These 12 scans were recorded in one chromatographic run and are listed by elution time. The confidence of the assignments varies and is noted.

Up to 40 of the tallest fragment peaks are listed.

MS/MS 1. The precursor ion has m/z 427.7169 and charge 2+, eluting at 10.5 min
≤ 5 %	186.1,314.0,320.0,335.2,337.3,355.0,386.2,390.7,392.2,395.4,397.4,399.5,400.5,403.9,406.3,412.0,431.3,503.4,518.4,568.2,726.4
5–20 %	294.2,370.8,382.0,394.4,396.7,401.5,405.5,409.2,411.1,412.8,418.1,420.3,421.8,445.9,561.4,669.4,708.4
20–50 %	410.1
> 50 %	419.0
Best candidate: GQTHHFK (prob. 99%)
What each peak is: 294.2 -> y2 | 431.3 -> y3 | 568.2 -> y4 | 669.4 -> y5 | 335.2 -> y5++ | 186.1 -> b2 | 561.4 -> b5 | 708.4 -> b6 | 419.0 -> prec-H2O++

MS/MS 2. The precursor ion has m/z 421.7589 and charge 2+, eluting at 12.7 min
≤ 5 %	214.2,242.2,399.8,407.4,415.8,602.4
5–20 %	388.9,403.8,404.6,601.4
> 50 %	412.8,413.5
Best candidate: QITQKPK (prob. 60%)
What each peak is: 601.4 -> y5 | 242.2 -> b2 | 412.8 -> prec-H2O++ | 602.4 -> y5 iso1

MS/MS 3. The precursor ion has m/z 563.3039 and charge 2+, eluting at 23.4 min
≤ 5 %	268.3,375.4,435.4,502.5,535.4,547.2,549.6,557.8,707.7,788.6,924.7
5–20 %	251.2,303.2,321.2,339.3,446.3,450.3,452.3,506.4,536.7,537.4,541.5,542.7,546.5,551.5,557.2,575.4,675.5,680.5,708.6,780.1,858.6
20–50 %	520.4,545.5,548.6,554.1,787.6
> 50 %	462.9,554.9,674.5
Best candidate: NSHIVEASIR (prob. 99%)
What each peak is: 375.4 -> y3 | 446.3 -> y4 | 575.4 -> y5 | 674.5 -> y6 | 787.6 -> y7 | 924.7 -> y8 | 462.9 -> y8++ | 506.4 -> y9++ | 339.3 -> b3 | 452.3 -> b4 | 551.5 -> b5 | 680.5 -> b6 | 321.2 -> b3-H2O | 435.4 -> b4-NH3 | 554.1 -> prec-H2O++ | 675.5 -> y6 iso1 | 788.6 -> y7 iso1

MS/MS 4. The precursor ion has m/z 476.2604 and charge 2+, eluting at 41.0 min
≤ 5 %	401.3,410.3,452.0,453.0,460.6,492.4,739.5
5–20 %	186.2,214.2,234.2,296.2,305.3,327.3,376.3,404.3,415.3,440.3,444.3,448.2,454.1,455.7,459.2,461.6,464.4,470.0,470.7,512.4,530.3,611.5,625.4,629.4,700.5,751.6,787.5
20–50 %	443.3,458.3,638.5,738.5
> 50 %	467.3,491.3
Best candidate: EALFSVASK (prob. 99%)
What each peak is: 234.2 -> y2 | 305.3 -> y3 | 404.3 -> y4 | 491.3 -> y5 | 638.5 -> y6 | 751.6 -> y7 | 376.3 -> y7++ | 296.2 -> b3-H2O | 443.3 -> b4-H2O | 530.3 -> b5-H2O | 629.4 -> b6-H2O | 700.5 -> b7-H2O | 787.5 -> b8-H2O | 467.3 -> prec-H2O++ | 444.3 -> b4-H2O iso1 | 492.4 -> y5 iso1

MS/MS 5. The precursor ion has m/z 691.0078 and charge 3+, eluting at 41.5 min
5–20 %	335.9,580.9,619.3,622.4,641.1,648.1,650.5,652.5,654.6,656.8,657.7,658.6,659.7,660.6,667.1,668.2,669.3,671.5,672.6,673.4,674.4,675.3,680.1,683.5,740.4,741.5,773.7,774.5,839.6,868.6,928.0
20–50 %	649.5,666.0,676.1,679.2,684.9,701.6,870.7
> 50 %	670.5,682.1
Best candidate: SVSYHLSPEENSAPDALVR (prob. 60%)
What each peak is: 670.5 -> y6 | 335.9 -> y6++ | 741.5 -> y7 | 649.5 -> y12++ | 774.5 -> b7 | 622.4 -> b11++ | 666.0 -> b12++ | 701.6 -> b13++ | 652.5 -> y6-H2O | 740.4 -> y14-H2O++ | 671.5 -> y6 iso1

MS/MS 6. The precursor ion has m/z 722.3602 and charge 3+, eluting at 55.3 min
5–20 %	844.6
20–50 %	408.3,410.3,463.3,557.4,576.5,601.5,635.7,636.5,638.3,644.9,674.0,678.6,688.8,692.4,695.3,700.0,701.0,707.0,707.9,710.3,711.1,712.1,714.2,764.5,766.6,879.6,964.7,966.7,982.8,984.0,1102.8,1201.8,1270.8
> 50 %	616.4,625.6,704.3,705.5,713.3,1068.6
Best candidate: VTQLDSTVEEVSLQDINM[Oxidation]K (prob. 99%)
What each peak is: 408.3 -> y3 | 636.5 -> y5 | 764.5 -> y6 | 964.7 -> y8 | 557.4 -> b5 | 844.6 -> b8 | 1102.8 -> b10 | 1201.8 -> b11 | 601.5 -> b11++ | 644.9 -> b12++ | 879.6 -> b16++ | 1270.8 -> b12-H2O | 692.4 -> b13-H2O++

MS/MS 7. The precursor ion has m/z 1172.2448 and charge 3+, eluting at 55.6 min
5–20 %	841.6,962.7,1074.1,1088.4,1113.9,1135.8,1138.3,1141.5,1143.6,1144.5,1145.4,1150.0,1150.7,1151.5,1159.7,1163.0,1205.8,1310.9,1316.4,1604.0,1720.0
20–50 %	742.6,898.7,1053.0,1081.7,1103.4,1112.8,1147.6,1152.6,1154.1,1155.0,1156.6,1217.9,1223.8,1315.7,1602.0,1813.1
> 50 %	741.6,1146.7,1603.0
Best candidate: EGTPGLQDSPVAASPALQGPDPTSEPEPEVVVTSR (prob. 60%)
What each peak is: 1112.8 -> y10 | 898.7 -> y17++ | 962.7 -> y18++ | 1103.4 -> y21++ | 1146.7 -> y22++ | 1217.9 -> y24++ | 1081.7 -> b11 | 1152.6 -> b12 | 1223.8 -> b13 | 1310.9 -> b14 | 1720.0 -> b18 | 1205.8 -> b13-H2O | 1113.9 -> y10 iso1

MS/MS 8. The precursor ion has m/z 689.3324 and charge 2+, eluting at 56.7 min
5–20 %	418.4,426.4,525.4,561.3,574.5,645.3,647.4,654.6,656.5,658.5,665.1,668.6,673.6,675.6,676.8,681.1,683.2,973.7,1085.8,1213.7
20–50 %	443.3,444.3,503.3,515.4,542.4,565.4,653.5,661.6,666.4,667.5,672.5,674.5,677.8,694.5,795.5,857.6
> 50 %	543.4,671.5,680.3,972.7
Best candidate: EYIDYEFSALK (prob. 99%)
What each peak is: 418.4 -> y4 | 565.4 -> y5 | 694.5 -> y6 | 857.6 -> y7 | 972.7 -> y8 | 1085.8 -> y9 | 543.4 -> y9++ | 503.3 -> b4-H2O | 666.4 -> b5-H2O | 795.5 -> b6-H2O | 1213.7 -> b10-H2O | 656.5 -> a5 | 680.3 -> prec-H2O++ | 973.7 -> y8 iso1

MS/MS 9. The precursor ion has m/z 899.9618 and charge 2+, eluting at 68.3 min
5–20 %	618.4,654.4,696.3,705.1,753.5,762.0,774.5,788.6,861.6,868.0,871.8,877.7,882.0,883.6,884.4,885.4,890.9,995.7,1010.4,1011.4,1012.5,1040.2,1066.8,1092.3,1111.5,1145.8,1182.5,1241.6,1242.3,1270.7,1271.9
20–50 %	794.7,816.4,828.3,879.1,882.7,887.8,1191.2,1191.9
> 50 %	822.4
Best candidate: YLLQNTALEVFM[Oxidation]ANR (prob. 90%)
What each peak is: 654.4 -> y5 | 753.5 -> y6 | 882.7 -> y7 | 995.7 -> y8 | 1066.8 -> y9 | 762.0 -> y13++ | 1145.8 -> b10 | 890.9 -> prec-H2O++ | 883.6 -> y7 iso1

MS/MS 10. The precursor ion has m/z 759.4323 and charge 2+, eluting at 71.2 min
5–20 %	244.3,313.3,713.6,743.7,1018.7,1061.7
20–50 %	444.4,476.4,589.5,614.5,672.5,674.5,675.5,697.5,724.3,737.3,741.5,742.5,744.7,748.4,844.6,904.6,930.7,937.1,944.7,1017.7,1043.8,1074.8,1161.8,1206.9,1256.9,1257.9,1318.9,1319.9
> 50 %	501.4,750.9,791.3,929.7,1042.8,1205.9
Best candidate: AQLYIDTVIGSLPK (prob. 99%)
What each peak is: 244.3 -> y2 | 444.4 -> y4 | 501.4 -> y5 | 614.5 -> y6 | 713.6 -> y7 | 929.7 -> y9 | 1042.8 -> y10 | 1205.9 -> y11 | 1318.9 -> y12 | 724.3 -> y13++ | 313.3 -> b3 | 476.4 -> b4 | 589.5 -> b5 | 904.6 -> b8 | 1017.7 -> b9 | 1074.8 -> b10 | 1161.8 -> b11 | 750.9 -> prec-H2O++ | 930.7 -> y9 iso1 | 1018.7 -> b9 iso1 | 1043.8 -> y10 iso1 | 1206.9 -> y11 iso1 | 1319.9 -> y12 iso1

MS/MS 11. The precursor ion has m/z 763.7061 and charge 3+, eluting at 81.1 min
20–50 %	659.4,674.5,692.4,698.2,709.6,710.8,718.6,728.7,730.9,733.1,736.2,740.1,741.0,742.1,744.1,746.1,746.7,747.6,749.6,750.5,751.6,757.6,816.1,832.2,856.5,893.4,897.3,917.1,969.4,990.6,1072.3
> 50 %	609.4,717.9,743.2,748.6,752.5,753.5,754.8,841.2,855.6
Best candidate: FYQGIFVSPFLTETGEYYK (prob. 90%)
What each peak is: 659.4 -> y5 | 674.5 -> y11++ | 717.9 -> y12++ | 841.2 -> y14++ | 609.4 -> b5 | 855.6 -> b7 | 816.1 -> b14++ | 1072.3 -> b18++ | 990.6 -> y8 or b17++ | 856.5 -> b7 iso1

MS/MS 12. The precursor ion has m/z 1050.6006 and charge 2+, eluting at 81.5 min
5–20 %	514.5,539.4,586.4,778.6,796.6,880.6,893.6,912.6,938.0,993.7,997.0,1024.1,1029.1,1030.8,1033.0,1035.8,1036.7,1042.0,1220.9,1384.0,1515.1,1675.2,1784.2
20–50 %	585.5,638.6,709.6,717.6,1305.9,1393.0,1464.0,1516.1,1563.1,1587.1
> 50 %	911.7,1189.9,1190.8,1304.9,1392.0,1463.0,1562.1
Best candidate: LIAQIVASDPVLYSEAILGK (prob. 99%)
What each peak is: 717.6 -> y7 | 880.6 -> y8 | 993.7 -> y9 | 1189.9 -> y11 | 1304.9 -> y12 | 1392.0 -> y13 | 1463.0 -> y14 | 1562.1 -> y15 | 1675.2 -> y16 | 938.0 -> y18++ | 539.4 -> b5 | 638.6 -> b6 | 709.6 -> b7 | 796.6 -> b8 | 911.7 -> b9 | 1220.9 -> b12 | 1384.0 -> b13 | 1784.2 -> b17 | 778.6 -> b8-H2O | 893.6 -> b9-H2O | 1042.0 -> prec-H2O++ | 912.6 -> b9 iso1 | 1190.8 -> y11 iso1 | 1305.9 -> y12 iso1 | 1393.0 -> y13 iso1 | 1464.0 -> y14 iso1 | 1563.1 -> y15 iso1

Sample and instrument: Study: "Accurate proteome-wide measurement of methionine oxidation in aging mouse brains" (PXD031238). This sample is of Mus musculus origin. Recorded for this sample: strain: C57BL/6; material: brain cortex. Proteins were digested with trypsin. Tandem mass spectra were obtained on Orbitrap Fusion Lumos by means of CID fragmentation. Fragment tolerance: 0.5 m/z.